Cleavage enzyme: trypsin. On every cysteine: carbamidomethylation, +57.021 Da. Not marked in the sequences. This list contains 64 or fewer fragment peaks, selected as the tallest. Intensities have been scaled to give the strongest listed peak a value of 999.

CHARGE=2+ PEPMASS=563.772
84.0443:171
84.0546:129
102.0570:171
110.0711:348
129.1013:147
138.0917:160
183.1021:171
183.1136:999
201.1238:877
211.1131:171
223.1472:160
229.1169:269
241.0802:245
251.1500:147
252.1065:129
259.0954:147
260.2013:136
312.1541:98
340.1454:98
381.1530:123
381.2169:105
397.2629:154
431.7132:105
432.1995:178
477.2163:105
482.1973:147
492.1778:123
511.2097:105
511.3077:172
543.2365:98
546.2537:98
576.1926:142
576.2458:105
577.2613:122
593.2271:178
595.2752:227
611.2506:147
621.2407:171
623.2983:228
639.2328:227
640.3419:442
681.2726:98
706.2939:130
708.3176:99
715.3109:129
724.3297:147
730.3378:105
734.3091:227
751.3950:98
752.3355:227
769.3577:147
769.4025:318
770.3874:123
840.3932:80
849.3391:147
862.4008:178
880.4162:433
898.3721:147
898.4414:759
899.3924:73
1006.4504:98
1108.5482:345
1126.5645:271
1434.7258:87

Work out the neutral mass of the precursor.
Take the m/z, subtract 1.00728, multiply what remains by 2, and you get 1125.529 Da.

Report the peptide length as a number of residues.
It contains 9 residues.

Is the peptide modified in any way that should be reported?
The answer is no.

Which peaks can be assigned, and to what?
m/z 84.04: immonium E-H2O
m/z 102.06: a1
m/z 110.07: immonium H
m/z 129.10: y1-H2O
m/z 201.12: a2
m/z 211.11: b2-H2O
m/z 251.15: internal HI
m/z 259.10: internal EE
m/z 260.20: y2
m/z 381.15: internal ENH
m/z 397.26: y3
m/z 511.31: y4
m/z 769.40: y6
m/z 898.44: y7
m/z 1126.56: precursor

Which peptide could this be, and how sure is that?
  EVEEENHIK (0.99)

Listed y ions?
y2, y3, y4, y6 and y7.

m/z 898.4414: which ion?
Assignment for m/z 898.4414: y7, i.e. the last 7 residues (EEENHIK), charge 1+.

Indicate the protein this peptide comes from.
Hypoxia up-regulated protein 1 (hyou1.L, A0A1L8FLI2), residues 450 to 458.

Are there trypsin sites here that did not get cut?
No missed cleavages.